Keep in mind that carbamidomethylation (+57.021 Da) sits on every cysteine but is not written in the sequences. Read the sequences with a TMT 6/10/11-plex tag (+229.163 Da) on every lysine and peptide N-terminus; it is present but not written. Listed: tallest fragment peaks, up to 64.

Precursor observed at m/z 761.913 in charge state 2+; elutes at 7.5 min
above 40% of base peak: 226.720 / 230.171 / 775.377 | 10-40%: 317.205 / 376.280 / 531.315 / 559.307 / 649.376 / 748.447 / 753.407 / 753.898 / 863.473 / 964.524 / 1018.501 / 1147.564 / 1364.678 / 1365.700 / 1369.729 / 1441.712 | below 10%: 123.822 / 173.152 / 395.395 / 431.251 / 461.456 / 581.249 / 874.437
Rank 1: SNQTDVGSEK
Match confidence: 0.99
Next best: none
Modified residues: only the fixed ones
Formula: C57[13C]8H109N15[15N]2O24
Share of listed intensity explained: 64%
Cleavages seen: 8 of 9
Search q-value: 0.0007
Observed mass: 1521.811 Da
Order taken from the database: G7-S8
Explained peaks: intact tag 230.171; b1 317.205; y1 376.280; b2 431.251; a3 531.315; b3 559.307; y4 649.376; y5 748.447; precursor-NH3²⁺ 753.407; precursor-NH3²⁺+i 753.898; b5 775.377; y6 863.473; y7 964.524; b8 1018.501; b9 1147.564

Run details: Source species: Arabidopsis thaliana. Conditions of this sample: material: whole seedlings. Cleaved with trypsin. Acquired on Q Exactive with HCD.